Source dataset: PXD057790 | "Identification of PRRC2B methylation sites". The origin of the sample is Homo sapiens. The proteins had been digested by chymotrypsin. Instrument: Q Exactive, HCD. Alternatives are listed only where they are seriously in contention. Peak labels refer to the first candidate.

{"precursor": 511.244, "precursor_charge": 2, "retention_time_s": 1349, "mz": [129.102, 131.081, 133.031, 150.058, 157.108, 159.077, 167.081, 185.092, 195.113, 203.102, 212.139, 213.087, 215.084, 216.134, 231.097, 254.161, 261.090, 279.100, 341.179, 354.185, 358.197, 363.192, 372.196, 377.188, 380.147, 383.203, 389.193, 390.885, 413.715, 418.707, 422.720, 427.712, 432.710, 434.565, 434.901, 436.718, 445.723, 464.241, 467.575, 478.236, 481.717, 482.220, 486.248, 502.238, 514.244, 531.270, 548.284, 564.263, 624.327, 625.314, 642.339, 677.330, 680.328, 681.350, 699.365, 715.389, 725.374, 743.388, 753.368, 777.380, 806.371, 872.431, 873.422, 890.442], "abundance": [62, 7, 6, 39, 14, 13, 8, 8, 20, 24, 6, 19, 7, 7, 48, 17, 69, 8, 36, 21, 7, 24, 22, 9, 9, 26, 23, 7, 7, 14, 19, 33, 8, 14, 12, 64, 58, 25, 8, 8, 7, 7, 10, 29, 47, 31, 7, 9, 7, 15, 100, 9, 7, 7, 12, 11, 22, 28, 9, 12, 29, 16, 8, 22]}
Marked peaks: y1 at 150.058; internal TE-CO at 203.102; internal TE-H2O at 213.087; internal TE at 231.097; b2 at 254.161; y2-H2O at 261.090; y2 at 279.100; b6-H2O 2+ at 363.192; b6 2+ at 372.196; y3 at 380.147; b3 at 383.203; b7-H2O 2+ at 427.712; b7 2+ at 436.718; a4 at 486.248; p-H2O 2+ at 502.238; b4 at 514.244; b5-H2O at 624.327; b5-NH3 at 625.314; b5 at 642.339; a6 at 715.389; b6-H2O at 725.374; b6 at 743.388; b7 at 872.431
Leading candidate: RPEMKTEM (0.99)
Modified residues: none | Theoretical neutral mass: 1020.4732 Da | Matched intensity: 53% | Backbone bonds with an ion: 6 of 7 | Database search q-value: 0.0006 | Protein match: Heterogeneous nuclear ribonucleoprotein U-like protein 1 (HNRNPUL1, Q9BUJ2) | Neutral mass: 1020.473 Da | Peptide ends: one end was not made by the enzyme